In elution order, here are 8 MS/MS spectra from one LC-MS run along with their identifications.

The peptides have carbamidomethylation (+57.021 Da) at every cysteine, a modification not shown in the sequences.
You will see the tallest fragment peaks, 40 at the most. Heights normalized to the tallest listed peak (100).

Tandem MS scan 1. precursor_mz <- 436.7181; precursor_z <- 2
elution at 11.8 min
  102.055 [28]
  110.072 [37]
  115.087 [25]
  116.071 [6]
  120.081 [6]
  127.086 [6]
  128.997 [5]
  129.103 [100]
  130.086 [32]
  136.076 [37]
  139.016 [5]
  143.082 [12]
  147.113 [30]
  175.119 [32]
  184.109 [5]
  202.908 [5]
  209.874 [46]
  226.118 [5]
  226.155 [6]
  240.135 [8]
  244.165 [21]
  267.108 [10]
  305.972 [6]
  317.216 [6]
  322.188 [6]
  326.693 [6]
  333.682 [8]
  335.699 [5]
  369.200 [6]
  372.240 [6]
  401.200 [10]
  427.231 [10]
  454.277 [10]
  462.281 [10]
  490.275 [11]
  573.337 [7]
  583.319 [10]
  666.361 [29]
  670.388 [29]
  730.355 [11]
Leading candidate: AAM(+15.99)EHGLK
Conf.: 99%
Precursor mass error: -0.6 ppm
Explained intensity: 54%
Bonds covered: 6 of 7
Annotated peaks: {"y1": 147.113, "y3": 317.216, "y4": 454.277, "y5": 583.319, "y6": 730.355, "y7^2": 401.200, "b2": 143.082, "y1-H2O": 129.103, "y1-NH3": 130.086, "y6-CH4SO": 666.361, "y7-CH4SO^2": 369.200, "b3-CH4SO": 226.118, "a2": 115.087, "immonium E": 102.055, "immonium H": 110.072}

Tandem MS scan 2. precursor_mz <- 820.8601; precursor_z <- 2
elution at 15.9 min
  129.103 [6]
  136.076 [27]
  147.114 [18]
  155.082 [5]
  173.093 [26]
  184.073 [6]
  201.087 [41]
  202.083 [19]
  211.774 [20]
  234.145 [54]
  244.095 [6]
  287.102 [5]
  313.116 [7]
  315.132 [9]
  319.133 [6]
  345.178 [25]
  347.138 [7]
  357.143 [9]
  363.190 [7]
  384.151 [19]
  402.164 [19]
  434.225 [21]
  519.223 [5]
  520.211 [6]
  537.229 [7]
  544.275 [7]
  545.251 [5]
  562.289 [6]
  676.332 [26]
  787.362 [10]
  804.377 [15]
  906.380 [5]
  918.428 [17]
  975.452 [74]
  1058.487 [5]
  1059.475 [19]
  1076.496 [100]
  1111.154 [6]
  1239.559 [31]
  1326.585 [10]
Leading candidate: AENSYTGNQNQAESK
Conf.: 99%
Precursor mass error: -1.1 ppm
Explained intensity: 88%
Bonds covered: 13 of 14
Annotated peaks: {"y1": 147.114, "y2": 234.145, "y3": 363.190, "y4": 434.225, "y5": 562.289, "y6": 676.332, "y7": 804.377, "y8": 918.428, "y9": 975.452, "y10": 1076.496, "y11": 1239.559, "y12": 1326.585, "b2": 201.087, "b3": 315.132, "b4": 402.164, "y1-H2O": 129.103, "y3-H2O": 345.178, "y5-H2O": 544.275, "y5-NH3": 545.251, "y7-NH3": 787.362, "y10-H2O": 1058.487, "y10-NH3": 1059.475, "b4-H2O": 384.151, "a2": 173.093, "internal NS-H2O": 184.073, "internal NS": 202.083, "internal EN": 244.095, "immonium Y": 136.076}

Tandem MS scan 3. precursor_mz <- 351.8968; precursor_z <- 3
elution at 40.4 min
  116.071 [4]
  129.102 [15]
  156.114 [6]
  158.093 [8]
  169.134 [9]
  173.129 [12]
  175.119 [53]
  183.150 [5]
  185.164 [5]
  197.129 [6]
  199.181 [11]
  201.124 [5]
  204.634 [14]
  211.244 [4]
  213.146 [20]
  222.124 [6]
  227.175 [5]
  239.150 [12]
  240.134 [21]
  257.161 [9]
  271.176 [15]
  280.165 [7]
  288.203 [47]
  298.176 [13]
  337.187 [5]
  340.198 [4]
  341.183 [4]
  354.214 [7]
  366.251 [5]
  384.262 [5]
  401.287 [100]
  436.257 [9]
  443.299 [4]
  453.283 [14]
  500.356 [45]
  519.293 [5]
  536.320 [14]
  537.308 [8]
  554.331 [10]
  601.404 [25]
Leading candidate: KQPVTVLLR
Conf.: 99%
Precursor mass error: -1.9 ppm
Explained intensity: 83%
Bonds covered: 7 of 8
Annotated peaks: {"y1": 175.119, "y2": 288.203, "y3": 401.287, "y4": 500.356, "y5": 601.404, "b2": 257.161, "b3": 354.214, "b4": 453.283, "b5": 554.331, "y1-NH3": 158.093, "y2-NH3": 271.176, "y3-NH3": 384.262, "b2-H2O": 239.150, "b2-NH3": 240.134, "b3-NH3": 337.187, "b4-NH3": 436.257, "b5-H2O": 536.320, "b5-NH3": 537.308, "internal PV-CO": 169.134, "internal VT-CO": 173.129, "internal PV": 197.129, "internal LL-CO": 199.181, "internal VT": 201.124, "internal LL": 227.175, "internal PVT-H2O": 280.165, "internal PVT": 298.176}

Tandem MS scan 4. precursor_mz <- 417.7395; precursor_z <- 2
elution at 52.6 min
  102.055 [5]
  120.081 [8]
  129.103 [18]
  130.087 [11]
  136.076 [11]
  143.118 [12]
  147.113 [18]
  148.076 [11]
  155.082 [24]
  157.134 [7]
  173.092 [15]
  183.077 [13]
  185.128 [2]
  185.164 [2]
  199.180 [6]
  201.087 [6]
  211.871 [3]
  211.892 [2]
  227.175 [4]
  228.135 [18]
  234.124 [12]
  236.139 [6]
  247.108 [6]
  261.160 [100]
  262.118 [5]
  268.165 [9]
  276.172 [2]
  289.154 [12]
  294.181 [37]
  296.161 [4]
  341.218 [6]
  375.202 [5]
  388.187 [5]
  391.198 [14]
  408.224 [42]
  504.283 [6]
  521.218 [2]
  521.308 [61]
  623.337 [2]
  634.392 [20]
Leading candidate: EAILNFK
Conf.: 99%
Precursor mass error: -0.3 ppm
Explained intensity: 81%
Bonds covered: 5 of 6
Annotated peaks: {"y1": 147.113, "y2": 294.181, "y3": 408.224, "y4": 521.308, "y4^2": 261.160, "y5": 634.392, "b2": 201.087, "y1-H2O": 129.103, "y1-NH3": 130.087, "y2-H2O": 276.172, "y3-NH3": 391.198, "y4-NH3": 504.283, "b2-H2O": 183.077, "b3-H2O": 296.161, "a1": 102.055, "a2": 173.092, "internal AI-CO": 157.134, "internal AI": 185.128, "internal IL-CO": 199.180, "internal IL": 227.175, "internal LN": 228.135, "internal NF-CO": 234.124, "internal NF": 262.118, "internal ILN": 341.218, "internal LNF": 375.202, "immonium F": 120.081}

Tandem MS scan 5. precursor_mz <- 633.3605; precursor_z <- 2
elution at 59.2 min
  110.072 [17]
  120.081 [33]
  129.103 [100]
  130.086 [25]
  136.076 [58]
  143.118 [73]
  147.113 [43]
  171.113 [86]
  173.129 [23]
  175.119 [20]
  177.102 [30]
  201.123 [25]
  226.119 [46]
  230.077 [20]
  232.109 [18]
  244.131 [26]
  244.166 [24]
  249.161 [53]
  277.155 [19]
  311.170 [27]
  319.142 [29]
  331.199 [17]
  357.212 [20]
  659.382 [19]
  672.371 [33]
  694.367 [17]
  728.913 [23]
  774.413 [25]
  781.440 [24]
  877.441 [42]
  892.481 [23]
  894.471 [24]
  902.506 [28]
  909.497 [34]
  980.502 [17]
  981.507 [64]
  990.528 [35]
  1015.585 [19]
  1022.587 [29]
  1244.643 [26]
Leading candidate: DKIQSFVTSLK
Conf.: 90%
Precursor mass error: +3.0 ppm
Explained intensity: 31%
Bonds covered: 4 of 10
Annotated peaks: {"y1": 147.113, "y7": 781.440, "y8": 909.497, "y9": 1022.587, "b2": 244.131, "b3": 357.212, "y1-H2O": 129.103, "y1-NH3": 130.086, "y8-NH3": 892.481, "b2-H2O": 226.119, "immonium F": 120.081}
Likely interfering peptide: LGASIIVNDIKDENKLR, charge 3, m/z 633.36; its peaks: b2 171.113, y1 175.119, y5 659.382, y6 774.413, y7 902.506, y8 1015.585

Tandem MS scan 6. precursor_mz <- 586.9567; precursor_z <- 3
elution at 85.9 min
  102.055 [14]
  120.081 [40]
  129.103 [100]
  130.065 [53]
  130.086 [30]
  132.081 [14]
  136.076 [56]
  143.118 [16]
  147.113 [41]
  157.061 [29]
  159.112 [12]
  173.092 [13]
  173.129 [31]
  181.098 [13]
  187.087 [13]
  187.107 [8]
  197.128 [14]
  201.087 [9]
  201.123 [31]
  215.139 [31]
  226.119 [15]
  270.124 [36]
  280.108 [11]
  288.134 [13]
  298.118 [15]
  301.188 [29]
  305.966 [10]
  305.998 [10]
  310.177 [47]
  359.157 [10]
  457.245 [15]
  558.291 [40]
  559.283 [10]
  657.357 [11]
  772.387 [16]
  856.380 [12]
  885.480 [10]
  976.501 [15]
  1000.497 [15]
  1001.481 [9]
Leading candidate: EWSLDKDLDVTFYK
Conf.: 99%
Precursor mass error: -1.7 ppm
Explained intensity: 60%
Bonds covered: 8 of 13
Annotated peaks: {"y1": 147.113, "y2": 310.177, "y3": 457.245, "y4": 558.291, "y5": 657.357, "y6": 772.387, "y7": 885.480, "y8": 1000.497, "y1-H2O": 129.103, "y1-NH3": 130.086, "b2-H2O": 298.118, "b7-H2O": 856.380, "a1": 102.055, "a2": 288.134, "internal SL-CO": 173.129, "internal SL": 201.123, "internal DKD": 359.157, "immonium F": 120.081, "immonium Y": 136.076}

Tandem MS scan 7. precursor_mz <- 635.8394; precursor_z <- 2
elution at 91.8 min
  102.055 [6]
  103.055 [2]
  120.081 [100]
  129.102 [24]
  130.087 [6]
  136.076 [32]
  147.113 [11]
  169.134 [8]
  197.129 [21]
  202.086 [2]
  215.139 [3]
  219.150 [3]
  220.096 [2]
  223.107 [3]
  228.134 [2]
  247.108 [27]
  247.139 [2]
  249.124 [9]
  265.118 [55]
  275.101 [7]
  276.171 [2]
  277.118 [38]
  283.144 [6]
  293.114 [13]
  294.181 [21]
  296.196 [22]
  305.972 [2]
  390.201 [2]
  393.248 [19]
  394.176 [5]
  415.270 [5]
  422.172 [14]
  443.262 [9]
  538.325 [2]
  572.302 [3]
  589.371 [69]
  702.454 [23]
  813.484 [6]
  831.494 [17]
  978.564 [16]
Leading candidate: EYFEIPVVFK
Conf.: 99%
Precursor mass error: -0.2 ppm
Explained intensity: 89%
Bonds covered: 7 of 9
Annotated peaks: {"y1": 147.113, "y2": 294.181, "y3": 393.248, "y5": 589.371, "y6": 702.454, "y7": 831.494, "y8": 978.564, "b2": 293.114, "y1-H2O": 129.102, "y1-NH3": 130.087, "y2-H2O": 276.171, "y7-H2O": 813.484, "b2-H2O": 275.101, "b3-H2O": 422.172, "a1": 102.055, "a2": 265.118, "internal PV-CO": 169.134, "internal PV": 197.129, "internal FE-CO": 249.124, "internal FE": 277.118, "internal PVV": 296.196, "internal FEI": 390.201, "internal PVVF": 443.262, "immonium F": 120.081, "immonium Y": 136.076}

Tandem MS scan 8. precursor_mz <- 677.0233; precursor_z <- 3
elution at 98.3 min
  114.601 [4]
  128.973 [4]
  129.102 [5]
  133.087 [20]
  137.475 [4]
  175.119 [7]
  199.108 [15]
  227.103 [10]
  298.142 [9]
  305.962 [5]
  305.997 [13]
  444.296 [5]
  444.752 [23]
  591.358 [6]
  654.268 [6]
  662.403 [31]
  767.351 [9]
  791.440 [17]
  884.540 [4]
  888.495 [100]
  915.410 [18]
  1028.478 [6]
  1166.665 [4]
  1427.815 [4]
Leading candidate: LANGESIDDILPEAFAVVR
Conf.: 90%
Precursor mass error: -2.3 ppm
Explained intensity: 75%
Bonds covered: 8 of 18
Annotated peaks: {"y1": 175.119, "y4": 444.296, "y5": 591.358, "y6": 662.403, "y7": 791.440, "y8": 888.495, "y8^2": 444.752, "b9": 915.410, "b10": 1028.478, "internal PE-CO": 199.108, "internal PE": 227.103, "internal PEA": 298.142}

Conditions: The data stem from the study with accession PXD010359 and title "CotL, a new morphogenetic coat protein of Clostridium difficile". The sample was sourced from Clostridioides difficile 630. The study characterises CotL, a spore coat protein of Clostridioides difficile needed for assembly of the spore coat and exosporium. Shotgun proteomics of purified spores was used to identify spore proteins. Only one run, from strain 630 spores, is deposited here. Recorded for this sample: strain: 630; material: spores; extract: total spore proteins, urea 8 M. The proteins underwent trypsin digestion. Note that the data were acquired on Q Exactive HF with HCD fragmentation.